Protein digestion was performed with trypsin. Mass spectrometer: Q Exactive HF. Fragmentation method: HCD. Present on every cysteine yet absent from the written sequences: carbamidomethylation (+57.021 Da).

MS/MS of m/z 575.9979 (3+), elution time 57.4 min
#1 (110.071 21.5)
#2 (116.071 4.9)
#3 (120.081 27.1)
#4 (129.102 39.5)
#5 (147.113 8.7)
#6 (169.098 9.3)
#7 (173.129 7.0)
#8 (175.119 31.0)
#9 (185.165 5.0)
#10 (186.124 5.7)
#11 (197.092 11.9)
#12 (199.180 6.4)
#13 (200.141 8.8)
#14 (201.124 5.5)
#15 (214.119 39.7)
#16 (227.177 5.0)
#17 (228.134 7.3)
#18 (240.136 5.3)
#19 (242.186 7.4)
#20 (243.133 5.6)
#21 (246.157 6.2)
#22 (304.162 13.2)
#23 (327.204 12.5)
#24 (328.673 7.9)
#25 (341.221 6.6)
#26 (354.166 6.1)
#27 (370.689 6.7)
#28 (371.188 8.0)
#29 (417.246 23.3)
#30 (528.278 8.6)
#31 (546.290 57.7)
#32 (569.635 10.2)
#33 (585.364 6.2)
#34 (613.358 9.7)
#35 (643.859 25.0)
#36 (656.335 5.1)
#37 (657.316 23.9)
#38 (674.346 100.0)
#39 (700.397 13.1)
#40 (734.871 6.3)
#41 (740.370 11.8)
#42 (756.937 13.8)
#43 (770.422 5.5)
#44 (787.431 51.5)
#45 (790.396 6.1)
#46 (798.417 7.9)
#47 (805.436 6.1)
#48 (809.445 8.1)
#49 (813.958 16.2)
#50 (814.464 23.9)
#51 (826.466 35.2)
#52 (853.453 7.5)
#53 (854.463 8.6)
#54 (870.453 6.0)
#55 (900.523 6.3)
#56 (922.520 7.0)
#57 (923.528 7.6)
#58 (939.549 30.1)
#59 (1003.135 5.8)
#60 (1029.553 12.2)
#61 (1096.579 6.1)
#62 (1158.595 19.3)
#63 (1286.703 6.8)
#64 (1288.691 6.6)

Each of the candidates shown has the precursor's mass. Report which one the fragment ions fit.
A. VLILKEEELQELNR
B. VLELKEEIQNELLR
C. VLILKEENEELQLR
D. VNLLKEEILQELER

D, peptide VNLLKEEILQELER.

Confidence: 99%
Ion assignments: 175.119 [y1], 186.124 [a2], 197.092 [b2-NH3], 199.180 [int(LL-CO)], 200.141 [int(NL-CO)], 214.119 [b2], 227.177 [int(LL)], 228.134 [int(NL)], 242.186 [int(LK)], 243.133 [int(EI)], 304.162 [y2], 327.204 [b3], 328.673 [y5-H2O^2], 341.221 [int(NLL)], 417.246 [y3], 528.278 [y4-H2O], 546.290 [y4], 643.859 [y10^2], 656.335 [y5-H2O], 657.316 [y5-NH3], 674.346 [y5], 700.397 [y11^2], 756.937 [y12^2], 787.431 [y6], 805.436 [y13-NH3^2], 809.445 [b7-NH3], 813.958 [y13^2], 814.464 [y13^2 isotope], 826.466 [b7], 900.523 [y7], 922.520 [b8-NH3], 923.528 [b8-NH3 isotope], 939.549 [b8], 1029.553 [y8], 1158.595 [y9], 1286.703 [y10]